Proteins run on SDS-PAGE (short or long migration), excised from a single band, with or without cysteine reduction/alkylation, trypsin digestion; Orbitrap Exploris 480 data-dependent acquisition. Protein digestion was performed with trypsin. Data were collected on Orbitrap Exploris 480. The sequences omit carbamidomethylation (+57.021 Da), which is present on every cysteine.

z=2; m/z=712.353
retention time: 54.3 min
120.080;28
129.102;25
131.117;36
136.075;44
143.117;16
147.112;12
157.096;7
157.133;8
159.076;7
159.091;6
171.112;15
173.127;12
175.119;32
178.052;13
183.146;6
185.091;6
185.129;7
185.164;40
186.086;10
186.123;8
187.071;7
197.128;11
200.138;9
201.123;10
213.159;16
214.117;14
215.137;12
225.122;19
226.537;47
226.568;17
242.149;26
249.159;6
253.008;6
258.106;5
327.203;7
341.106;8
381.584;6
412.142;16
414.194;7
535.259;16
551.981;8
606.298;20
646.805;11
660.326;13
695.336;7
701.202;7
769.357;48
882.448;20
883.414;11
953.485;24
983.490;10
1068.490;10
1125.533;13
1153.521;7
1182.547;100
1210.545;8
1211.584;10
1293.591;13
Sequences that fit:
  IQGGDAIYASSWR (99%)
Matched intensity: 47% | Backbone bonds with an ion: 9 of 12 | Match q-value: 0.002 | Neutral mass: 1422.691 Da | Termini: one end was not made by the enzyme | Residues whose order the peaks leave open: I1-Q2, S10-W12
Peak annotations: {"1182.547": "y11", "769.357": "y6", "136.075": "Y immonium", "175.119": "y1", "242.149": "b2", "953.485": "y8", "606.298": "y5", "882.448": "y7", "225.122": "b2-NH3", "535.259": "y4", "1125.533": "y10", "1293.591": "y12-NH3", "646.805": "y12-H2O++", "1068.490": "y9", "186.086": "internal QG", "157.133": "internal AI-CO", "185.129": "internal AI", "187.071": "internal DA", "159.076": "internal AS", "159.091": "W immonium"}